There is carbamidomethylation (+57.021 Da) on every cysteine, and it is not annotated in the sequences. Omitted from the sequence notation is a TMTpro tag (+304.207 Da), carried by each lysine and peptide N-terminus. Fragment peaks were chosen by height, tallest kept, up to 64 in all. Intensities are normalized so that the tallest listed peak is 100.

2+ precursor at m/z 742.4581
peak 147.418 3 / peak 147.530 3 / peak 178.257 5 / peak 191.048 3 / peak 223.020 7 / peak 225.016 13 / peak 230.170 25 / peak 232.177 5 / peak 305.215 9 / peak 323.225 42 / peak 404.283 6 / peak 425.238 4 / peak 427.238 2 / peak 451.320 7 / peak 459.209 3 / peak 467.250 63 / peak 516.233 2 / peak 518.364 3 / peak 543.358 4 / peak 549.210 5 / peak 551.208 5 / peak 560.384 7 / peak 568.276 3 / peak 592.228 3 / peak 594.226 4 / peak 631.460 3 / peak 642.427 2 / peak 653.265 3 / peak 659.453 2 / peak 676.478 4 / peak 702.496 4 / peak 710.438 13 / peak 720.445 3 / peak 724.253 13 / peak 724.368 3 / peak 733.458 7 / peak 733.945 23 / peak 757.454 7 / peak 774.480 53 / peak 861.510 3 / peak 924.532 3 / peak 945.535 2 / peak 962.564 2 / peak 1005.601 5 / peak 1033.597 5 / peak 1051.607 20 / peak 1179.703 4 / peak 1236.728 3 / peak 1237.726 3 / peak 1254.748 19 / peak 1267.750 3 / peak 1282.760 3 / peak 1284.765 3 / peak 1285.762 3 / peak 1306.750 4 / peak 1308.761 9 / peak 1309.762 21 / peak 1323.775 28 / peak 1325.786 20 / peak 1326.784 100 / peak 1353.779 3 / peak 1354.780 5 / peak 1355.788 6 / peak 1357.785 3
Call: VRVDSTAK
Confidence: 99%
PTMs: only the fixed ones
Elemental formula: C52[13C]14H116N14[15N]4O19
Explained intensity: 25%
Taxon: Mus musculus
Order not fixed by the main ion series: none
Assigned peaks: whole tag at 305.215 | b(1) at 404.283 | y(1) at 451.320 | b(2)-17 at 543.358 | b(2) at 560.384 | a(3) at 631.460 | b(3)-17 at 642.427 | b(3) at 659.453 | y(4) at 710.438 | prec-18(2+) at 733.458 | prec-17(2+) at 733.945 | b(4)-17 at 757.454 | b(4) at 774.480 | b(5) at 861.510 | y(6) at 924.532 | b(6)-17 at 945.535 | b(6) at 962.564 | a(7) at 1005.601 | b(7) at 1033.597

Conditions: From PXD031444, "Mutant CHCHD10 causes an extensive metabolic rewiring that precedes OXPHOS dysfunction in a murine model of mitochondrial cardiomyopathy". The biological source of the sample is Mus musculus. Recorded for this sample: material: heart. Proteins were digested with trypsin. Fragmentation by HCD; spectra measured on Orbitrap Fusion Lumos.